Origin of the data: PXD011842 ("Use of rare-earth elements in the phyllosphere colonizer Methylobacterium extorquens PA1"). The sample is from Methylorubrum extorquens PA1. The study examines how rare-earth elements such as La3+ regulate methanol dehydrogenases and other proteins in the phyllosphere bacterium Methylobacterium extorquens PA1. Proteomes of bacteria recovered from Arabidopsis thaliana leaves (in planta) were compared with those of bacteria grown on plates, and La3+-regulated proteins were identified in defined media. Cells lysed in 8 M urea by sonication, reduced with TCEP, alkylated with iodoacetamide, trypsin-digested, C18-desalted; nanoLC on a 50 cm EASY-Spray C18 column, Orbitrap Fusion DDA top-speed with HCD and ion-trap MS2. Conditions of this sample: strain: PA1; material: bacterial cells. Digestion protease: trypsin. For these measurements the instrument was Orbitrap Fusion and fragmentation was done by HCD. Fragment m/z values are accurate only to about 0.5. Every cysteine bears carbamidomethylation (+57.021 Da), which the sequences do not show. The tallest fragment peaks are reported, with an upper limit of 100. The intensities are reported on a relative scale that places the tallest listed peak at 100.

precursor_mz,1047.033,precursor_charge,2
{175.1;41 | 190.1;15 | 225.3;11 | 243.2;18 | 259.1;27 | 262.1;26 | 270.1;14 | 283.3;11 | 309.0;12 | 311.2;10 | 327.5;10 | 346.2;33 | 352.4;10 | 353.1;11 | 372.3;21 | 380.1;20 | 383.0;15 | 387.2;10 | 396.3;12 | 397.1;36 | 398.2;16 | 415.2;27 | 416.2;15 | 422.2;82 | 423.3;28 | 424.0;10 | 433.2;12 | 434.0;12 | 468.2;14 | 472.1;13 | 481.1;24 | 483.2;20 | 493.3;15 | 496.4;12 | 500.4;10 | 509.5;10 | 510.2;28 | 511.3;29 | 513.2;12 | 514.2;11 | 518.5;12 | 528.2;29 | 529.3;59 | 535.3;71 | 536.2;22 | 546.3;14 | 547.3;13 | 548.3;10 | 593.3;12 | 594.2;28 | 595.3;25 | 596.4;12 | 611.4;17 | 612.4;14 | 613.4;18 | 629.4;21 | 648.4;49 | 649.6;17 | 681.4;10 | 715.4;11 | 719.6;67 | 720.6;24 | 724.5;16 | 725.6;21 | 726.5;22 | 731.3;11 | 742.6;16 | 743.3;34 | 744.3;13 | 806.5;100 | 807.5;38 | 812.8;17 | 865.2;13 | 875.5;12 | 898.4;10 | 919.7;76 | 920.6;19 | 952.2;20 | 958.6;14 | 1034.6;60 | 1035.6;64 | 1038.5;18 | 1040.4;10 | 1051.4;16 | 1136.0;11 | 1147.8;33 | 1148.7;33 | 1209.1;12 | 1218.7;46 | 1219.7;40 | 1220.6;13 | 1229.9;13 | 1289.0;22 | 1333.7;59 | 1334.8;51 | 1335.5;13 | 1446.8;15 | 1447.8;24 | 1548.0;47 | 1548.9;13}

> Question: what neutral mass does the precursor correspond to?
2092.051 Da. Working: subtract the proton mass 1.00728 from the m/z, then multiply by 2.

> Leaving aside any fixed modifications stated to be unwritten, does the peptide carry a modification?
None.

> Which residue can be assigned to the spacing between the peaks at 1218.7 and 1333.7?
The separation is 115.0, consistent with aspartate (D) at residue mass 115.0.

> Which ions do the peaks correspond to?
y7 806.5
y3 422.2
y8 919.7
y4 535.3
y6 719.6
y9 1034.6
b6-NH3 529.3
y12 1333.7
y12 isotope 1334.8
y5 648.4
y14 1548.0
y11 1218.7
y1 175.1
y11 isotope 1219.7
y7 isotope 807.5
b8-NH3 743.3
b4 346.2
y10 1147.8
y3 isotope 423.3
b5-H2O 415.2
b3 259.1
y2 262.1
y6 isotope 720.6
y4 isotope 536.2
b7-H2O 629.4
y8 isotope 920.6
y5 isotope 649.6
y13 1446.8
b6 546.3
b8-NH3 isotope 744.3
y14 isotope 1548.9
b5 433.2
b9 875.5

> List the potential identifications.
SGNSSLTLDALDLSALLCSR 0.99

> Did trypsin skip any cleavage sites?
It has none.

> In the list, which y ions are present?
y1, y2, y3, y4, y5, y6, y7, y8, y9, y10, y11, y12, y13 and y14.

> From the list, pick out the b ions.
b3, b4, b5, b6 and b9.

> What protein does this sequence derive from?
Histidine phosphotransferase ChpT C-terminal domain-containing protein (Mchl_1808, B7KUG6), residues 2 to 21.